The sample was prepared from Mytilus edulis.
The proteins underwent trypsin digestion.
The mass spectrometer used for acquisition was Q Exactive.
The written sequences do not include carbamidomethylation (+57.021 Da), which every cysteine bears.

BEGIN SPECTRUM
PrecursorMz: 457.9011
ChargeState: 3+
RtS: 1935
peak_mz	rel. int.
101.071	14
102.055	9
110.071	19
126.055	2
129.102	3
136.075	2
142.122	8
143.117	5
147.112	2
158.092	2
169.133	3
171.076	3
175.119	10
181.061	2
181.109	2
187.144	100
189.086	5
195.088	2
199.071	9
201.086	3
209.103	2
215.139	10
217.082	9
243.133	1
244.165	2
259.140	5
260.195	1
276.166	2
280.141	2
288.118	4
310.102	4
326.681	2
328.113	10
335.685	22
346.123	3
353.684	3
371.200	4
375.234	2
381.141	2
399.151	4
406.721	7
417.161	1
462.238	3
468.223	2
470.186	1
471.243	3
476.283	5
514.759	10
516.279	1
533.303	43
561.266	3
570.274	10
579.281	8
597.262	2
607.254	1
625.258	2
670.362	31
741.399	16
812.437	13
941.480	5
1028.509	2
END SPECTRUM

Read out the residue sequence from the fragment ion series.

Precursor m/z 457.9011 at 3+ works out to 1370.681 Da neutral mass.

Starting from water plus a proton (19.018), the y series reads from the C-terminus:
y1 175.119: +156.101 = R
y2 276.166: +101.047 = T
y3 375.234: +99.068 = V
y4 476.283: +101.049 = T
y5 533.303: +57.020 = G
y6 670.362: +137.059 = H
y7 741.399: +71.037 = A
y8 812.437: +71.038 = A
y9 941.480: +129.043 = E
y10 1028.509: +87.029 = S
The gap from the last y ion to the whole peptide (MH+) is 343.18, which corresponds to an unread stretch

That gives [343.18]SEAAHGTVTR; these steps do not settle the rest.

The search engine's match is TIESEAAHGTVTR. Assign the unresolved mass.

343.18 = TIE (calculated 343.174)
Peptide mass: 1370.679 Da (calculated).

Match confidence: 0.99
Assigned peaks: 102.055 = E immonium | 110.071 = H immonium | 158.092 = y1-NH3 | 175.119 = y1 | 181.109 = AH-CO internal | 187.144 = a2 | 189.086 = ES-CO internal | 195.088 = HG internal | 199.071 = ES-H2O internal | 201.086 = EA internal | 209.103 = AH internal | 215.139 = b2 | 217.082 = ES internal | 243.133 = IE internal | 259.140 = y2-NH3 | 276.166 = y2 | 280.141 = AAH internal | 288.118 = SEA internal | 326.681 = y6-H2O++ | 328.113 = ESE-H2O internal | 335.685 = y6++ | 346.123 = ESE internal | 371.200 = y7++ | 375.234 = y3 | 406.721 = y8++ | 417.161 = ESEA internal | 462.238 = y9-H2O++ | 471.243 = y9++ | 476.283 = y4 | 514.759 = y10++ | 516.279 = y5-NH3 | 533.303 = y5 | 570.274 = y11-H2O++ | 579.281 = y11++ | 670.362 = y6 | 741.399 = y7 | 812.437 = y8 | 941.480 = y9 | 1028.509 = y10